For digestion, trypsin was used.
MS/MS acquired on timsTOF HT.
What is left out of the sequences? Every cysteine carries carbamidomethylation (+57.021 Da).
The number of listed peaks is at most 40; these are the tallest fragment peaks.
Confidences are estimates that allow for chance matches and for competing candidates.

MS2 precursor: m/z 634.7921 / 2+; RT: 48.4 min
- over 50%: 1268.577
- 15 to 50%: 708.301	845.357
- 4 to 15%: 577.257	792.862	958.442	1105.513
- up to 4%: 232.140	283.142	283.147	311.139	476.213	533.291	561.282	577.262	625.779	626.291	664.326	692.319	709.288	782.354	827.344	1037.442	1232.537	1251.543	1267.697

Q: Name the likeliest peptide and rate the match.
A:
  YFIHMTEDGR (prob. 99%)

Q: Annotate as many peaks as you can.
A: precursor at 1268.577, y(7) at 845.357, y(6) at 708.301, y(8) at 958.442, y(5) at 577.257, y(9) at 1105.513, b(4) at 561.282, b(2) at 311.139, a(2) at 283.142, a(4) at 533.291, b(8) at 1037.442, precursor-H2O++ at 625.779, y(2) at 232.140, y(7)-H2O at 827.344, b(5) at 692.319, a(5) at 664.326, y(4) at 476.213

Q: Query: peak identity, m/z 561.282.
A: Identity of m/z 561.282: b(4) - the first 4 residues (YFIH), charge 1+.

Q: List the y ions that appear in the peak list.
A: y2, y4, y5, y6, y7, y8 and y9.

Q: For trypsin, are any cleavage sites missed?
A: Zero.